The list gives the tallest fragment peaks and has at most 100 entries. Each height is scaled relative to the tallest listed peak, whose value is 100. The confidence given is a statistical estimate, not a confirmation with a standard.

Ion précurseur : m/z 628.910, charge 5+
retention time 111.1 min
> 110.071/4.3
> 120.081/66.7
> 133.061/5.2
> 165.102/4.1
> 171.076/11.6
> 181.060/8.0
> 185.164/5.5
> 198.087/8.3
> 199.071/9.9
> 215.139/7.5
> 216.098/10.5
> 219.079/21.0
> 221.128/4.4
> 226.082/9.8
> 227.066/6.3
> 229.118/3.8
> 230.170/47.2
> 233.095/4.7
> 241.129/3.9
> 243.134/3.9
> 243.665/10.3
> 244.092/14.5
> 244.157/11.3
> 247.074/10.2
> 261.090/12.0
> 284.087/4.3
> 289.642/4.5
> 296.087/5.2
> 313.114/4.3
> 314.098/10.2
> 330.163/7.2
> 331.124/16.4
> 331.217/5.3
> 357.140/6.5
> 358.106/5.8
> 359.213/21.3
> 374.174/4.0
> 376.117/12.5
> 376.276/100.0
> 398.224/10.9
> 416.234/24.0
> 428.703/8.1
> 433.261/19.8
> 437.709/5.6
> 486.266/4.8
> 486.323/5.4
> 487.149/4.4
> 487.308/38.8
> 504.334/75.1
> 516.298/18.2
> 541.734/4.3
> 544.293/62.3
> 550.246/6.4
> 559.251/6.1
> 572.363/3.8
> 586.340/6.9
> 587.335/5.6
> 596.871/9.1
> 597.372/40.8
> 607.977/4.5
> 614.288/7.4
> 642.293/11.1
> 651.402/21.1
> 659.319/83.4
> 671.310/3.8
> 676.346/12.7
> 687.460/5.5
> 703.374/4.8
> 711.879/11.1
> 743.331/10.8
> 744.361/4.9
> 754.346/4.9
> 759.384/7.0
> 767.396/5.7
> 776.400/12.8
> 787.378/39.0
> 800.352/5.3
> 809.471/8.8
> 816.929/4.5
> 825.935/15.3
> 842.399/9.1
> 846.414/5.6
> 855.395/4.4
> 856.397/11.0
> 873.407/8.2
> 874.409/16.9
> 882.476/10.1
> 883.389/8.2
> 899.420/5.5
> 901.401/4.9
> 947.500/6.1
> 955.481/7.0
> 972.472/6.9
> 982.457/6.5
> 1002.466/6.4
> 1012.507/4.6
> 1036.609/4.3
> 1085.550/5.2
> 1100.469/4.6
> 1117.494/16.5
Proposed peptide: [+229.1629]-EGQDQSQDMELVETRPSGDGTFQK[+229.1629], probability 99%
Modifications: a TMT 6/10/11-plex tag on the N-terminus and a TMT 6/10/11-plex tag on K24
Elemental formula: C125[13C]8H212N34[15N]2O49S
Calculated monoisotopic mass: 3139.5134 Da
Explained intensity: 72%
Bond coverage: 16 of 23
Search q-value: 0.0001
Protein: MHC class I antigen (SLA-2, A0A7R8RIF5)
Position in protein: 248-271
Taxon: Sus scrofa
Measured neutral mass: 3139.514 Da
Fragment annotation:
376.28  y1
659.32  b4
504.33  y2
120.08  imm. F
544.29  b3
230.17  tag ion
787.38  b5
487.31  y2-NH3
416.23  b2
359.21  b1
651.40  y3
219.08  int DM-CO
516.30  a3
874.41  b6
1117.49  b8
331.12  int DQS
825.94  y13++
244.09  int QD
776.40  y12++
376.12  int DME
261.09  int ME
244.16  y2-NH3++
642.29  b4-NH3
711.88  y11++
856.40  b6-H2O
398.22  b2-H2O
216.10  int QS
247.07  int DM
882.48  y14++
809.47  y5
198.09  int QS-H2O
215.14  int EL-CO
330.16  int VET
759.38  a5
357.14  int PSGD
1002.47  b7
358.11  int DME-H2O
767.40  y12-H2O++
846.41  a6
486.32  y2-H2O
331.22  a1
486.27  int VETR
703.37  y11-NH3++
233.10  int ME-CO
1100.47  b8-NH3
816.93  y13-H2O++
313.11  int DQS-H2O
374.17  int MEL
243.13  int EL
229.12  int VE

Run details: Species of origin: Sus scrofa domesticus. Sample details: material: lung tissue; tmt mix: control and hydrogen sulfide inhalation lung samples; fraction: fraction 4. Enzymatic digestion was performed using trypsin. The measurements used Orbitrap Fusion Lumos as the mass spectrometer and HCD for fragmentation.